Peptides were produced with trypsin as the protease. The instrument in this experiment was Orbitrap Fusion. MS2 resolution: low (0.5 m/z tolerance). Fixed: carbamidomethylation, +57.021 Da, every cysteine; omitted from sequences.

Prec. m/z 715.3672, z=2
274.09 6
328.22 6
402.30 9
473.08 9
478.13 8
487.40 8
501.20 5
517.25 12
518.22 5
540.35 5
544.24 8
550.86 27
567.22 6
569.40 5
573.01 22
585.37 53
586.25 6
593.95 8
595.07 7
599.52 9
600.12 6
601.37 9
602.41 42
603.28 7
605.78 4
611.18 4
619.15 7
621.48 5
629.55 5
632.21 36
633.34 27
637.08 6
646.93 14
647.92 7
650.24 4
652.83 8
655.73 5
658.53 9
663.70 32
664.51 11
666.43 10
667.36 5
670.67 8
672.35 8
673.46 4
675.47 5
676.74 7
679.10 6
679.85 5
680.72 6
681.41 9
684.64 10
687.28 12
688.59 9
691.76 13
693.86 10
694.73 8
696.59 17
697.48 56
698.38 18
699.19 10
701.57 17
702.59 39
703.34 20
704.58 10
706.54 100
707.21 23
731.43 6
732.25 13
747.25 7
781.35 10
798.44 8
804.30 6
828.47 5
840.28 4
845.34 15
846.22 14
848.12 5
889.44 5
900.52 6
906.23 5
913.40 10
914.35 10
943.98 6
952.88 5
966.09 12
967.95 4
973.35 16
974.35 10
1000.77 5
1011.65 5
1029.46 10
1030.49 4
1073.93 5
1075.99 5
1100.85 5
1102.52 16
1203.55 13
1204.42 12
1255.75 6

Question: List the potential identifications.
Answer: LLTEQNVDDQVR
Probability: 99%
Could also be: none

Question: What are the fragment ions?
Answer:
mz,ion
274.09,y2
328.22,b3
402.30,y3
487.40,y8^2
517.25,y4
518.22,y4+i
567.22,b5-H2O
585.37,b5
586.25,b5+i
602.41,y10^2
632.21,y5
681.41,b6-H2O
706.54,precursor-H2O^2
731.43,y6
781.35,b7-NH3
798.44,b7
845.34,y7
913.40,b8
973.35,y8
974.35,y8+i
1102.52,y9
1203.55,y10
1255.75,b11

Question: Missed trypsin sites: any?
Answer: No missed sites.